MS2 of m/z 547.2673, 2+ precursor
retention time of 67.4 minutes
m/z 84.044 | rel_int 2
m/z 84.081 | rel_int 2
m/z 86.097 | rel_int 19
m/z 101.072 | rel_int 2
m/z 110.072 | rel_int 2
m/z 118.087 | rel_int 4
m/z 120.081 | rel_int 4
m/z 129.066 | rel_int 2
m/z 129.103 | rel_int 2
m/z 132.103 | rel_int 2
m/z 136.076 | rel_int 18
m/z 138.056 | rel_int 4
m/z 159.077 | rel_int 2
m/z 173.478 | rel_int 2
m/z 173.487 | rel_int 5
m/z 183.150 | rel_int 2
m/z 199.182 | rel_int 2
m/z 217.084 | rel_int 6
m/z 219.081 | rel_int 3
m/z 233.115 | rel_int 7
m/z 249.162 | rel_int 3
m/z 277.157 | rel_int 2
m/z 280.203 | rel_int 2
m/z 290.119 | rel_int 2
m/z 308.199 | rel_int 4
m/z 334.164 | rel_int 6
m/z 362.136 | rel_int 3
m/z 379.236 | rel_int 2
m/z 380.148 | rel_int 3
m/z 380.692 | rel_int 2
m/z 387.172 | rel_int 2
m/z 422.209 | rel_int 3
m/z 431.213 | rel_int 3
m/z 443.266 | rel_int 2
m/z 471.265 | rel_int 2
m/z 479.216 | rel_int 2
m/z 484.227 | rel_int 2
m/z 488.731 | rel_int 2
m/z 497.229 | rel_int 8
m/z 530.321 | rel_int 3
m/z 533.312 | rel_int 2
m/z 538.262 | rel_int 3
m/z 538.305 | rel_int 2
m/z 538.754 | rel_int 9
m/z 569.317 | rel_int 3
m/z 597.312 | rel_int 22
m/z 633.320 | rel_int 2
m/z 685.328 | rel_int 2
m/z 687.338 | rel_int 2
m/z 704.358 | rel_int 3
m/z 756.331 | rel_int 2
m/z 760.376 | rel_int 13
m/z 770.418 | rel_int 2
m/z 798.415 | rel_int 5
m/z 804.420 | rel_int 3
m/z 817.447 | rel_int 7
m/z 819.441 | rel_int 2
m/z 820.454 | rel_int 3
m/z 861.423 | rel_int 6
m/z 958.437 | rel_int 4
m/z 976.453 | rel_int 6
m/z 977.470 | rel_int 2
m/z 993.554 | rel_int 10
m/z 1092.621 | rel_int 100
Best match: AM(+15.99)APPIYTDV (confident, 99%)
Modifications: oxidation on M2
Matched intensity: 44%
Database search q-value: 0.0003
Protein: Cytochrome c1, heme protein, mitochondrial (CYC1, P08574)
Position in protein: 243-252
Marked peaks:
m/z 86.097: imm. L/I
m/z 118.087: y_1
m/z 136.076: imm. Y
m/z 219.081: b_2
m/z 233.115: y_2
m/z 290.119: b_3
m/z 308.199: int PPI
m/z 334.164: y_3
m/z 362.136: int YTD-18
m/z 379.236: int APPI
m/z 380.148: int YTD
m/z 387.172: b_4
m/z 471.265: int PPIY
m/z 479.216: y_4-18
m/z 484.227: b_5
m/z 497.229: y_4
m/z 533.312: b_6-64
m/z 538.262: p-18(2+)
m/z 538.754: p-17(2+)
m/z 569.317: a_6
m/z 597.312: b_6
m/z 687.338: int PPIYTD
m/z 760.376: b_7
m/z 804.420: y_7
m/z 861.423: b_8
m/z 958.437: b_9-18
m/z 976.453: b_9

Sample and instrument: The sample analysed here came from Homo sapiens. Experimental condition: run type: fraction series; strain: SK-N-MC expressing HLA-A*02:01; material: cells; health: Ewing sarcoma; treatment: untreated; extract: HLA class I peptides (bb7.2 immunoprecipitation); fraction: 1. No digest: the peptides were measured without adding a protease. Data acquired on Orbitrap Fusion.